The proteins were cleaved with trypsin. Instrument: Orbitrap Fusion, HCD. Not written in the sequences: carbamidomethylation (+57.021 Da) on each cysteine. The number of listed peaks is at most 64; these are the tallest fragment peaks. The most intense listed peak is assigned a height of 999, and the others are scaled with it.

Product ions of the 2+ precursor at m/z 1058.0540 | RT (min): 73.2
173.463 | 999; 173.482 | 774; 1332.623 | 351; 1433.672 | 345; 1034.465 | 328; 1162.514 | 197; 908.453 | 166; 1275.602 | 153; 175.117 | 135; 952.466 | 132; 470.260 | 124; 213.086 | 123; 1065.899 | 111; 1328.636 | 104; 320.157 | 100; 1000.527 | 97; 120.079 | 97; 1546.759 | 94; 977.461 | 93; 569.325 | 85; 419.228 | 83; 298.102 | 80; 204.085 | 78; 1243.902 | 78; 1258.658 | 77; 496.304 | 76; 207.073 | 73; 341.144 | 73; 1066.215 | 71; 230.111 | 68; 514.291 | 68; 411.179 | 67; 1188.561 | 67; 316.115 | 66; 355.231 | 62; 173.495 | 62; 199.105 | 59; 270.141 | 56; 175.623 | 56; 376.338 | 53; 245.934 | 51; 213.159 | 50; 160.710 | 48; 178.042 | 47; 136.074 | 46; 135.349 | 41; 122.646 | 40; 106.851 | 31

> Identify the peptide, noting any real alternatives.
LVSPTALTGLQGSEGDTEALR
Match probability: 0.99

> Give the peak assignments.
y1 175.117
y9 977.461
y10 1034.465
y11 1162.514
y12 1275.602
y13 1332.623
y14 1433.672
y15 1546.759
y18++ 908.453
b2 213.159
b6 569.325
y4-H2O 470.260
internal PTA 270.141